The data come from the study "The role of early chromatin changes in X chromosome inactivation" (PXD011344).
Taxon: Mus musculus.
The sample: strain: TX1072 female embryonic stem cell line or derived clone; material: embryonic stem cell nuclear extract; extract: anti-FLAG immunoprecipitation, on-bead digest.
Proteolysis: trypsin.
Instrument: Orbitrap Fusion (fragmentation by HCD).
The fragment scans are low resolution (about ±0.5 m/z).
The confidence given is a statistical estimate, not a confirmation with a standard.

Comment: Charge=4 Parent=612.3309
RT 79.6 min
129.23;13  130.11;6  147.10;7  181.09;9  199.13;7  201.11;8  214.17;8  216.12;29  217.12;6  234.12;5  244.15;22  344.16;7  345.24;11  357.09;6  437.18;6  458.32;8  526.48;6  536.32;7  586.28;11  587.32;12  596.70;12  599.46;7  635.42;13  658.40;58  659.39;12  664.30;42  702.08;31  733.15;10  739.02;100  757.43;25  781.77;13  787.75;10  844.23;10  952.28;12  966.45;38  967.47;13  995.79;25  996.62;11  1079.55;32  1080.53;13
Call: SQQLSSELDKLSQELEKVGLSK
Chance of being right: 90%
Modifications: none | Molecular formula: C104H180N28O39 | Intensity explained: 31% | Bond coverage: 6 of 21
Annotated peaks:
664.30  y18³⁺
702.08  y19³⁺
216.12  b2
995.79  y18²⁺
635.42  y17³⁺
129.23  y1-H2O
952.28  y17²⁺
787.75  y14²⁺ or b14²⁺
844.23  y15²⁺ or b15²⁺
344.16  b3
199.13  b2-NH3
147.10  y1
234.12  y2